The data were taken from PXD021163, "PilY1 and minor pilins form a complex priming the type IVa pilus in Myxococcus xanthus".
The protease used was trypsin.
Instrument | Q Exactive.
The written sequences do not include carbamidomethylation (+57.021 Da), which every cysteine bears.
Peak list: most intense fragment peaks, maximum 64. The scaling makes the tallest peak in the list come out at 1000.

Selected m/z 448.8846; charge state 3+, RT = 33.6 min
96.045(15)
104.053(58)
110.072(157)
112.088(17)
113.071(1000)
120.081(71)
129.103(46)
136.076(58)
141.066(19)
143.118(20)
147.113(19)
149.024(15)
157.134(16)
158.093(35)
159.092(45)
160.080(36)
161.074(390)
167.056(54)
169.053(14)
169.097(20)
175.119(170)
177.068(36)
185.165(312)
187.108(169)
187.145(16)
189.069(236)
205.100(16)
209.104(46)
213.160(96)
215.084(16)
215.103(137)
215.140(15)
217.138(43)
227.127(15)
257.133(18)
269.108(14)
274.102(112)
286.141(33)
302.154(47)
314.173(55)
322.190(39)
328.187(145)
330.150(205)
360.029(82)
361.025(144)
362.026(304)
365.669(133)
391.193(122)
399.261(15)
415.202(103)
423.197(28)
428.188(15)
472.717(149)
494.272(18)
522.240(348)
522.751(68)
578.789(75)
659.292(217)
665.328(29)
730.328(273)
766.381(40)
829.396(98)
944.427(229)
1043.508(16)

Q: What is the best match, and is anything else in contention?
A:
#1 GMLVDVAHMSER (firm)

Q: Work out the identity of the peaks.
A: Imm-M 104.053; Imm-H 110.072; Imm-R-NH3 112.088; y1-NH3 158.093; a2 161.074; y1 175.119; internal LV-CO 185.165; internal VD-CO 187.108; b2 189.069; internal AH 209.104; internal LV 213.160; internal VD 215.103; internal HM 269.108; internal DVA 286.141; b3 302.154; internal VDV 314.173; internal LVD 328.187; y5++ 330.150; y6++ 365.669; y3 391.193; y7++ 415.202; internal DVAH 423.197; y8++ 472.717; y4 522.240; y10++ 578.789; y5 659.292; y6 730.328; y7 829.396; y8 944.427; y9 1043.508

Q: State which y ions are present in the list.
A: y1, y3, y4, y5, y6, y7, y8, y9 and y10.